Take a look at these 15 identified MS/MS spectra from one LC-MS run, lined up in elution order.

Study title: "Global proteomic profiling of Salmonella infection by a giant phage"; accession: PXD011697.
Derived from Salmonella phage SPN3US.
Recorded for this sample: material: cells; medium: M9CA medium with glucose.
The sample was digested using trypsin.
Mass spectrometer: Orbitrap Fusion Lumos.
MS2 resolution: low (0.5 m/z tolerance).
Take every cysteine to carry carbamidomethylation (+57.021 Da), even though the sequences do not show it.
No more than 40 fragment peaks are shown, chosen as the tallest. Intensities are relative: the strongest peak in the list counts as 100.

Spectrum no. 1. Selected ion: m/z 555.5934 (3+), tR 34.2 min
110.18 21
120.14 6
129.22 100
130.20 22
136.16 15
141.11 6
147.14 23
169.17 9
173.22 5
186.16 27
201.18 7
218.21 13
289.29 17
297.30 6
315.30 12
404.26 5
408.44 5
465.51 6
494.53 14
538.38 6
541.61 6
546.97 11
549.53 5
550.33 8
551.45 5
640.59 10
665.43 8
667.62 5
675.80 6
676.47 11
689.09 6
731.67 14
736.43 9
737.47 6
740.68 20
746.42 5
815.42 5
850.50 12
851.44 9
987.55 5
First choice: GKEAYEHNANFDAAK
ID confidence: 99%
Chemical formula: C72H105N21O25
Mass error: -0.4 ppm
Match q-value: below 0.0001
Taxon: Salmonella phage
Observed mass: 1663.758 Da
Marked peaks: 147.14 y1 +K; 218.21 y2 +A; 289.29 y3 +A; 404.26 y4 +D; 665.43 y6 +NF; 736.43 y7 +A; 850.50 y8 +N; 987.55 y9 +H; 494.53 y9++; 640.59 y11++ +YE; 675.80 y12++ +A; 740.68 y13++ +E; 186.16 b2 +GK; 315.30 b3 +E; 815.42 b7; 408.44 b7++; 465.51 b8++ +N; 689.09 b12++; 129.22 y1-H2O; 201.18 y2-NH3; 169.17 b2-NH3; 297.30 b3-H2O; 110.18 Imm-H; 120.14 Imm-F; 136.16 Imm-Y

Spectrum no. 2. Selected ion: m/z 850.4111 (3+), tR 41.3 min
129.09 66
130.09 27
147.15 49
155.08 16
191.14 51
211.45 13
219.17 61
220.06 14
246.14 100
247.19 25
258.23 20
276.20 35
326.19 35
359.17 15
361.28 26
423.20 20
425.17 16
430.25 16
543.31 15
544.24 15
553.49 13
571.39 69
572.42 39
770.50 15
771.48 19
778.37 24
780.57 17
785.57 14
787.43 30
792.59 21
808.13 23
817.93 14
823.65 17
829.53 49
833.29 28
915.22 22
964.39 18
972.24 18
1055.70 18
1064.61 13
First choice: M(ox)AGM(ox)AIDGKDKGEAENEAKPIDVK
ID confidence: 90%
Chemical formula: C105H177N29O40S2
Mass error: -1.3 ppm
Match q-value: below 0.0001
Observed mass: 2548.211 Da
Marked peaks: 147.15 y1 +K; 246.14 y2 +V; 361.28 y3 +D; 571.39 y5 +PI; 770.50 y7 +AK; 972.24 y18++; 219.17 b2 +M(ox)A; 276.20 b3 +G; 423.20 b4 +M(ox); 129.09 y1-H2O; 258.23 b3-H2O; 191.14 a2

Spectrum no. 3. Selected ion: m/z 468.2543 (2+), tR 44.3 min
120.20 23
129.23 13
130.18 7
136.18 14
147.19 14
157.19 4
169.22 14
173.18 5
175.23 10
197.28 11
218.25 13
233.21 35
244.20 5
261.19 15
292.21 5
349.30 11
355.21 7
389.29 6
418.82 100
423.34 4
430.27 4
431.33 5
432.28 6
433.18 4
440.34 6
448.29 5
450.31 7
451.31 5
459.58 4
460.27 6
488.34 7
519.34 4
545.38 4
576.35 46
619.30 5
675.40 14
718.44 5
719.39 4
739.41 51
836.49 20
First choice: VPYGAVMAK
ID confidence: 99%
Chemical formula: C43H70N10O11S
Mass error: -0.6 ppm
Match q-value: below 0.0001
Observed mass: 934.494 Da
Marked peaks: 147.19 y1 +K; 218.25 y2 +A; 349.30 y3 +M; 448.29 y4 +V; 519.34 y5 +A; 576.35 y6 +G; 739.41 y7 +Y; 836.49 y8 +P; 418.82 y8++; 197.28 b2 +VP; 488.34 b5 +YGA; 718.44 b7 +VM; 129.23 y1-H2O; 431.33 y4-NH3; 169.22 a2; 389.29 a4; 136.18 Imm-Y

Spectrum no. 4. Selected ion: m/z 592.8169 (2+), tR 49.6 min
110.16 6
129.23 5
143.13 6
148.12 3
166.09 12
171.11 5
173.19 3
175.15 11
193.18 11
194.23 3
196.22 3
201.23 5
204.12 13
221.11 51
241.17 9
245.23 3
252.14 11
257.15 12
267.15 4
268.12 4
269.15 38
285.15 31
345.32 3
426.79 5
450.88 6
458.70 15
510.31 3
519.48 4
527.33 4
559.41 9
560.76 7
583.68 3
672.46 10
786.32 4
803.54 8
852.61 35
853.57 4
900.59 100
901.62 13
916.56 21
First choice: M(ox)HPMLTIAVR
ID confidence: 99%
Chemical formula: C51H89N15O13S2
Mass error: -1.1 ppm
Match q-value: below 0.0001
Observed mass: 1183.619 Da
Marked peaks: 175.15 y1 +R; 345.32 y3 +AV; 559.41 y5 +TI; 672.46 y6 +L; 803.54 y7 +M; 900.59 y8 +P; 450.88 y8++; 519.48 y9++ +H; 285.15 b2 +M(ox)H; 510.31 y9-H2O++; 267.15 b2-H2O; 268.12 b2-NH3; 257.15 a2; 110.16 Imm-H; 901.62 y8 13C

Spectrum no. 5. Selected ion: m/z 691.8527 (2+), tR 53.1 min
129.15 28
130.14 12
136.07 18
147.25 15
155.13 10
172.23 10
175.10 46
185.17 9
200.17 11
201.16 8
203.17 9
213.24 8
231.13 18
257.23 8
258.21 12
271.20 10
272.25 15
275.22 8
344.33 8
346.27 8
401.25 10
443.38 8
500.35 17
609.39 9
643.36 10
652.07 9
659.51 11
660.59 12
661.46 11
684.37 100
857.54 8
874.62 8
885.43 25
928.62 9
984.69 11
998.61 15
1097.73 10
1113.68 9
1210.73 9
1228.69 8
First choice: QAYM(ox)DVSIALQK
ID confidence: 90%
Chemical formula: C60H99N15O20S
Mass error: -0.2 ppm
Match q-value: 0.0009
Taxon: Salmonella phage
Observed mass: 1381.691 Da
Marked peaks: 147.25 y1 +K; 275.22 y2 +Q; 659.51 y6; 200.17 b2 +QA; 129.15 y1-H2O; 257.23 y2-H2O; 258.21 y2-NH3; 346.27 b3-NH3; 172.23 a2; 136.07 Imm-Y

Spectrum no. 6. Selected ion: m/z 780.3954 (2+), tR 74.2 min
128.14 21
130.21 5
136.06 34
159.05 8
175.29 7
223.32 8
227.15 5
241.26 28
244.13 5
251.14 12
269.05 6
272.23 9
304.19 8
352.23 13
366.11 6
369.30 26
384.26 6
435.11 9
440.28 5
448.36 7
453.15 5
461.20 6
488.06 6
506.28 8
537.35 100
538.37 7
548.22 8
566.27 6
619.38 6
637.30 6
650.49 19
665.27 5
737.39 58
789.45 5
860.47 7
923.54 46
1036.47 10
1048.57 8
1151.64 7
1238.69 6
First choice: ASYSDLWSIPAPPR
ID confidence: 99%
Chemical formula: C72H106N18O21
Mass error: -1.1 ppm
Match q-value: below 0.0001
Taxon: Salmonella phage
Observed mass: 1558.776 Da
Marked peaks: 175.29 y1 +R; 272.23 y2 +P; 369.30 y3 +P; 440.28 y4 +A; 537.35 y5 +P; 650.49 y6 +I; 737.39 y7 +S; 923.54 y8 +W; 1036.47 y9 +L; 1151.64 y10 +D; 1238.69 y11 +S; 637.30 b6; 352.23 y3-NH3; 304.19 b3-H2O; 506.28 b5-H2O; 619.38 b6-H2O; 136.06 Imm-Y; 538.37 y5 13C

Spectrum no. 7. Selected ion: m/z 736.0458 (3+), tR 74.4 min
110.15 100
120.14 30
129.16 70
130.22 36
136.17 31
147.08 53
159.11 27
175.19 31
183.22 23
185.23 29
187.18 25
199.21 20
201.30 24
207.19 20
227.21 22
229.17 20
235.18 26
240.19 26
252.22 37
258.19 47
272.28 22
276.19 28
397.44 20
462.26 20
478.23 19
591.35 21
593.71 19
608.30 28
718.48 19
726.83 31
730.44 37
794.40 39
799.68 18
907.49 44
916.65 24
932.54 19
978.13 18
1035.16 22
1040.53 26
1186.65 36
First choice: HNGDALWLIPNRDELSVEK
ID confidence: 99%
Chemical formula: C97H152N28O31
Mass error: -1.0 ppm
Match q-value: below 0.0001
Taxon: Salmonella phage
Observed mass: 2205.116 Da
Marked peaks: 147.08 y1 +K; 276.19 y2 +E; 462.26 y4 +SV; 1186.65 y10; 593.71 y10++; 978.13 y17++; 1035.16 y18++ +N; 252.22 b2 +HN; 608.30 b6; 794.40 b7 +W; 907.49 b8 +L; 916.65 b16++; 129.16 y1-H2O; 258.19 y2-H2O; 235.18 b2-NH3; 478.23 b5-NH3; 591.35 b6-NH3; 730.44 prec-H2O+++; 110.15 Imm-H; 159.11 Imm-W

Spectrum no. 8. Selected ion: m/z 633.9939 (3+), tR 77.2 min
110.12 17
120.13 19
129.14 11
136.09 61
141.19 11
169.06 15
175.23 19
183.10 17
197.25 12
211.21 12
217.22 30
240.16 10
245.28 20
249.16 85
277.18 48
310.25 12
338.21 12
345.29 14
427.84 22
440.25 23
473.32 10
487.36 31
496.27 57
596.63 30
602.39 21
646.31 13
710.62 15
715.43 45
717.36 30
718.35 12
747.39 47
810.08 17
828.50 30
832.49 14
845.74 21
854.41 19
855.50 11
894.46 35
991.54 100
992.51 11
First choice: LPAAQSFFALHGLEEGGR
ID confidence: 90%
Chemical formula: C86H130N24O25
Mass error: -2.1 ppm
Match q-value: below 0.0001
Observed mass: 1898.960 Da
Marked peaks: 175.23 y1 +R; 717.36 y7; 854.41 y8 +H; 427.84 y8++; 710.62 y13++; 810.08 y15++ +AQ; 845.74 y16++ +A; 596.63 y17+++ +P; 211.21 b2 +LP; 715.43 b7; 183.10 a2; 110.12 Imm-H; 120.13 Imm-F; 718.35 y7 13C; 855.50 y8 13C

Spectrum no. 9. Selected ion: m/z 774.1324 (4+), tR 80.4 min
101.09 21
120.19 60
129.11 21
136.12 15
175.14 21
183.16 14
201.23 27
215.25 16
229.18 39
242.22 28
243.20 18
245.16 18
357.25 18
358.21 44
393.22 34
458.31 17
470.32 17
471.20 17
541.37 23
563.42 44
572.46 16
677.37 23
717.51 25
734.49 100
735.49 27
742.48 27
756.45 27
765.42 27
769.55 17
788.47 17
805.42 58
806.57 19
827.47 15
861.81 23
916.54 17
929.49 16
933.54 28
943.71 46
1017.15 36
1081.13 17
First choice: IDEITTDVDKTPHAWYFQQAGNGIFAR
ID confidence: 99%
Chemical formula: C140H205N37O43
Mass error: +0.4 ppm
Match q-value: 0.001
Observed mass: 3092.500 Da
Marked peaks: 175.14 y1 +R; 393.22 y3 +FA; 563.42 y5 +GI; 677.37 y6 +N; 734.49 y7 +G; 805.42 y8 +A; 933.54 y9 +Q; 229.18 b2 +ID; 358.21 b3 +E; 471.20 b4 +I; 572.46 b5 +T; 861.81 b15++; 943.71 b16++ +Y; 1017.15 b17++ +F; 1081.13 b18++ +Q; 717.51 y7-NH3; 916.54 y9-NH3; 201.23 a2; 788.47 b7 or y8-NH3; 120.19 Imm-F; 136.12 Imm-Y; 735.49 y7 13C; 806.57 y8 13C

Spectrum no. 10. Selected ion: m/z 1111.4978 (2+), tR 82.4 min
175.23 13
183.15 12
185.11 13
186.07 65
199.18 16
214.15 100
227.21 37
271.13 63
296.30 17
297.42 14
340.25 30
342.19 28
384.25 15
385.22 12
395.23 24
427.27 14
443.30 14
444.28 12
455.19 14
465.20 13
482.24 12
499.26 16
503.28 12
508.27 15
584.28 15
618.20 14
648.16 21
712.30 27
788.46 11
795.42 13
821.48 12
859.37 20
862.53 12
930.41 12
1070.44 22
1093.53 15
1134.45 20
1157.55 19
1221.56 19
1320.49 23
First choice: NVGIDPEIYSGFAFGM(ox)GM(ox)ER
ID confidence: 99%
Chemical formula: C97H144N24O32S2
Mass error: -0.4 ppm
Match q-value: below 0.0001
Observed mass: 2220.981 Da
Marked peaks: 175.23 y1 +R; 508.27 y4 +GM(ox)E; 712.30 y6 +GM(ox); 859.37 y7 +F; 930.41 y8 +A; 1134.45 y10 +GF; 1221.56 y11 +S; 862.53 y15++; 214.15 b2 +NV; 271.13 b3 +G; 384.25 b4 +I; 499.26 b5 +D; 482.24 b5-NH3; 821.48 b8-NH3; 186.07 a2

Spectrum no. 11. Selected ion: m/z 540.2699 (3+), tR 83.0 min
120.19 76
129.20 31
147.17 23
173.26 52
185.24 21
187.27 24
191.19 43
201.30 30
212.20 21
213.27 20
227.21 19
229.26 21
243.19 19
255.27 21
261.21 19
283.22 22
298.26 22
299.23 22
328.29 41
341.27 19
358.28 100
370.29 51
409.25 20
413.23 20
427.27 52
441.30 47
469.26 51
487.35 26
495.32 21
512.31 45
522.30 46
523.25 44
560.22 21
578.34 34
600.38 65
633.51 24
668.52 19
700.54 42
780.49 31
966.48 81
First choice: TVDDFINDVIEPNK
ID confidence: 99%
Chemical formula: C71H111N17O26
Mass error: -0.5 ppm
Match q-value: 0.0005
Observed mass: 1617.788 Da
Marked peaks: 147.17 y1 +K; 261.21 y2 +N; 358.28 y3 +P; 487.35 y4 +E; 600.38 y5 +I; 201.30 b2 +TV; 578.34 b5 +DDF; 129.20 y1-H2O; 243.19 y2-H2O; 341.27 y3-NH3; 298.26 b3-H2O; 413.23 b4-H2O; 560.22 b5-H2O; 173.26 a2; 120.19 Imm-F

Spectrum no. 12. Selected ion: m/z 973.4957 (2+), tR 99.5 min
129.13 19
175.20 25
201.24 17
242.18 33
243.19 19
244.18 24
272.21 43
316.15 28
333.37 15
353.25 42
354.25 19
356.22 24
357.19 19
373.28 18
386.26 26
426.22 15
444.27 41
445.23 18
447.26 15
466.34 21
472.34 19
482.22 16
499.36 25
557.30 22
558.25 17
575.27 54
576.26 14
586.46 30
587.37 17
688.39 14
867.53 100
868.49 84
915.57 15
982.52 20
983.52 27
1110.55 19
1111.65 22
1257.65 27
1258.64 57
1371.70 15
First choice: SDIQMIFQDPLASLNPR with an M+1 precursor
ID confidence: 90%
Chemical formula: C85H137N23O27S
Observed mass: 1944.977 Da (M+1 peak)
Marked peaks: 175.20 y1 +R; 272.21 y2 +P; 386.26 y3 +N; 499.36 y4 +L; 586.46 y5 +S; 867.53 y8 +PLA; 982.52 y9 +D; 1110.55 y10 +Q; 1257.65 y11 +F; 316.15 b3 +SDI; 444.27 b4 +Q; 575.27 b5 +M; 688.39 b6 +I; 482.22 y4-NH3; 426.22 b4-H2O; 557.30 b5-H2O; 576.26 b5 13C

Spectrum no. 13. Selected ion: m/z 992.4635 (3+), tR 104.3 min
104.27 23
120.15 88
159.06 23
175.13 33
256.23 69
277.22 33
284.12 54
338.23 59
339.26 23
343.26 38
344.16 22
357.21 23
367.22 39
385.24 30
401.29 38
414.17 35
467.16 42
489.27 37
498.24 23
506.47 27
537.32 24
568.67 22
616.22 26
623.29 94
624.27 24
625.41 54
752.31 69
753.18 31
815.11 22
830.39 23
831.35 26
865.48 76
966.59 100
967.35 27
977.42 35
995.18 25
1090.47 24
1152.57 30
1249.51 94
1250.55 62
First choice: VFTGDQSLEINDFEMPWTLEGVEYR
ID confidence: 99%
Chemical formula: C134H195N31O44S
Mass error: -0.3 ppm
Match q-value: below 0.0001
Taxon: Salmonella phage
Observed mass: 2974.369 Da
Marked peaks: 175.13 y1 +R; 338.23 y2 +Y; 467.16 y3 +E; 623.29 y5 +GV; 752.31 y6 +E; 865.48 y7 +L; 966.59 y8 +T; 1152.57 y9 +W; 1249.51 y10 +P; 625.41 y10++; 977.42 b9; 1090.47 b10 +I; 830.39 b8-H2O; 831.35 b8-NH3; 120.15 Imm-F; 159.06 Imm-W; 624.27 y5 13C; 753.18 y6 13C; 1250.55 y10 13C

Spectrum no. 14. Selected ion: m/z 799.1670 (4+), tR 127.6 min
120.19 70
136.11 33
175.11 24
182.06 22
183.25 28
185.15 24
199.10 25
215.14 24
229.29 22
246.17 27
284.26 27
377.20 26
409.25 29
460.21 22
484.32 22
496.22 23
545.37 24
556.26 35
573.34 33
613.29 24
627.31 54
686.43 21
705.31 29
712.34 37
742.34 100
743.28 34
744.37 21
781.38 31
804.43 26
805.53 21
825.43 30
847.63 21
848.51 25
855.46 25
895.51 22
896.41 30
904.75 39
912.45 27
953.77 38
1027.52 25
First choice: EKHPTIPIGLLM(ox)YANLVFNNGIDAFYAR
ID confidence: 90%
Chemical formula: C148H225N37O40S
Mass error: -1.3 ppm
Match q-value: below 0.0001
Observed mass: 3192.639 Da
Marked peaks: 175.11 y1 +R; 246.17 y2 +A; 409.25 y3 +Y; 556.26 y4 +F; 627.31 y5 +A; 742.34 y6 +D; 855.46 y7 +I; 912.45 y8 +G; 904.75 b16++; 953.77 b17++ +V; 1027.52 b18++ +F; 377.20 b3-H2O; 895.51 b16-H2O++ or y8-NH3; 120.19 Imm-F; 136.11 Imm-Y; 743.28 y6 13C

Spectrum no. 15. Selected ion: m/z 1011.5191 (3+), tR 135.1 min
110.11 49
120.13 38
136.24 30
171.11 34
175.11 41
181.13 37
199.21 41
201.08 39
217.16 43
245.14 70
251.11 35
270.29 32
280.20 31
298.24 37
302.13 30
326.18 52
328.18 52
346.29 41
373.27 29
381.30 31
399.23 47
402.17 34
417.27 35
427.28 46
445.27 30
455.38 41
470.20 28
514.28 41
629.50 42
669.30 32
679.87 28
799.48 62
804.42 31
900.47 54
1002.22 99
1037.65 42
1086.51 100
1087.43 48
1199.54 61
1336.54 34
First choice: FPTVTDLANAPLDEVLHLWTGLGYYAR
ID confidence: 90%
Chemical formula: C142H210N34O40
Mass error: -2.9 ppm
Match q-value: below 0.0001
Observed mass: 3031.535 Da
Marked peaks: 175.11 y1 +R; 629.50 y5; 799.48 y7 +GL; 900.47 y8 +T; 1086.51 y9 +W; 1199.54 y10 +L; 1002.22 y17++; 1037.65 y18++ +A; 245.14 b2 +FP; 346.29 b3 +T; 445.27 b4 +V; 328.18 b3-H2O; 427.28 b4-H2O; 217.16 a2; 110.11 Imm-H; 120.13 Imm-F; 136.24 Imm-Y; 1087.43 y9 13C